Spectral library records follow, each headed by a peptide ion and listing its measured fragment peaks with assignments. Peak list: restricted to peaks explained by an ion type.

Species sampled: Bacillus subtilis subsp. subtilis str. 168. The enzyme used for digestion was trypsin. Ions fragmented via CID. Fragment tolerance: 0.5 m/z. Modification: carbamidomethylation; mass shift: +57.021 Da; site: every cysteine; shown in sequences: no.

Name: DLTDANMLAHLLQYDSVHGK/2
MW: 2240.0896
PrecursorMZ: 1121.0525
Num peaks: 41
341.20 15 y3
527.32 50 y5
528.29 13 y5 M+1
642.36 21 y6
744.41 15 b7-17
761.38 23 b7
805.50 54 y7
806.40 28 y7 M+1
857.47 22 b8-17
874.44 13 b8
898.98 45 y16(2+)
916.48 31 y8-17
928.58 21 b9-17
929.56 14 b9-17 M+1
933.59 56 y8
934.64 18 y8 M+1
1007.10 40 y18(2+)
1019.70 59 b18(2+)
1046.64 66 y9
1063.94 75 y19(2+)
1082.52 44 b10
1083.59 23 b10 M+1
1159.69 45 y10
1160.69 29 y10 M+1
1195.65 39 b11
1196.75 36 b11 M+1
1296.77 100 y11
1297.77 70 y11 M+1
1308.77 53 b12
1309.74 38 b12 M+1
1367.81 75 y12
1368.88 64 y12 M+1
1436.87 35 b13
1437.91 16 b13 M+1
1481.03 37 y13
1481.95 19 y13 M+1
1599.99 28 b14
1611.96 17 y14
1714.98 52 b15
1715.96 47 b15 M+1
1901.13 19 b17
Reliability: near certain